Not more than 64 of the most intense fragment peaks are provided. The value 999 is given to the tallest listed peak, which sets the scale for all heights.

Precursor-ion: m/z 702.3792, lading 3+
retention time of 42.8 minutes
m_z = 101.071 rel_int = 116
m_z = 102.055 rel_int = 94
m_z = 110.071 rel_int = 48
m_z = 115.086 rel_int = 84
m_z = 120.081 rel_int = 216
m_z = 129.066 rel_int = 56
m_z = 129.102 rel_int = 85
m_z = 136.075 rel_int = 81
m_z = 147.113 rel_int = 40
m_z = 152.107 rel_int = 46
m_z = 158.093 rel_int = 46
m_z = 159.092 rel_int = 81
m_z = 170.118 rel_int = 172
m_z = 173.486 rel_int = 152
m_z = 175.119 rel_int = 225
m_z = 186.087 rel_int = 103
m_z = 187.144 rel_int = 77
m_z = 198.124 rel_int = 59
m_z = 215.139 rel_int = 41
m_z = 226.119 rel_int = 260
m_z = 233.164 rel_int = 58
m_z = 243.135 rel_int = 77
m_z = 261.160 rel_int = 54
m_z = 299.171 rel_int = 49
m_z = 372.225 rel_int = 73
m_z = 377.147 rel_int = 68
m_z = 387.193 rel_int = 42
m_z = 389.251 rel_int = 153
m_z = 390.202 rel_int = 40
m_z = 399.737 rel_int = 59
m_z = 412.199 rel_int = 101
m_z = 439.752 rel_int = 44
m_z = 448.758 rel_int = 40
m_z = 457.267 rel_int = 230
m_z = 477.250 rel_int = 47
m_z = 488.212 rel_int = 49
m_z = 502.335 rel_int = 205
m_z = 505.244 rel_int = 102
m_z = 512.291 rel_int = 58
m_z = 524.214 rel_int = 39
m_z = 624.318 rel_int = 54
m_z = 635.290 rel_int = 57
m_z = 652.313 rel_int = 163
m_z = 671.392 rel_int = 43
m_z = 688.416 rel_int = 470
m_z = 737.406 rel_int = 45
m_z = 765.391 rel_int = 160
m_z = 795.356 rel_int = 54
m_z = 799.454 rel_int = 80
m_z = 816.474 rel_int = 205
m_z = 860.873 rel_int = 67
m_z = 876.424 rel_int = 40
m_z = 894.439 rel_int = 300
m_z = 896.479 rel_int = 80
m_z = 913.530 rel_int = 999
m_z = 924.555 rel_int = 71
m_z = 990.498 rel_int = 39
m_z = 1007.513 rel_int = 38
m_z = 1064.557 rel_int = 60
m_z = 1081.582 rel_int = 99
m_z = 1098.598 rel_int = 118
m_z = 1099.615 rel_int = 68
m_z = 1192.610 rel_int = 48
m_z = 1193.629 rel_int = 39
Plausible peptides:
1) KDNFFIELGQPQWLK[hydroxyisobutyryl]R	90%
Elemental formula: C99H149N25O26
Monoisotopic mass: 2104.1106 Da
Share of listed intensity explained: 78%
Bonds covered: 12 of 15
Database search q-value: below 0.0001
Measured neutral mass: 2104.116 Da
Order not fixed by the main ion series: K1-F4
Peak labels: 913.53 y6, 688.42 y4, 894.44 b7, 226.12 b2-H2O, 457.27 y6²⁺, 175.12 y1, 120.08 imm F, 816.47 y5, 502.34 y3, 652.31 b5, 765.39 b6, 389.25 y2, 1098.60 y8, 101.07 imm Q, 186.09 internal GQ, 505.24 b4, 412.20 internal PQW, 1081.58 y8-NH3, 102.06 imm E, 159.09 imm W, 799.45 y5-NH3, 243.14 internal IE, 372.23 y2-NH3, 377.15 internal DNF, 1064.56 b9, 233.16 internal FI-CO, 635.29 b5-NH3, 624.32 a5, 261.16 internal FI, 488.21 b4-NH3, 299.17 internal LGQ, 1192.61 b10, 477.25 a4, 158.09 y1-NH3, 671.39 y4-NH3, 215.14 internal IE-CO, 448.76 y6-NH3²⁺, 876.42 b7-H2O, 390.20 internal FIE, 990.50 b8-NH3, 524.21 internal DNFF, 1007.51 b8

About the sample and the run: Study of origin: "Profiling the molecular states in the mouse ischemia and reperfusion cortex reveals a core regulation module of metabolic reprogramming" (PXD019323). Species sampled: Mus musculus. The digestion used trypsin. MS2 spectra: HCD, acquired on Q Exactive Plus.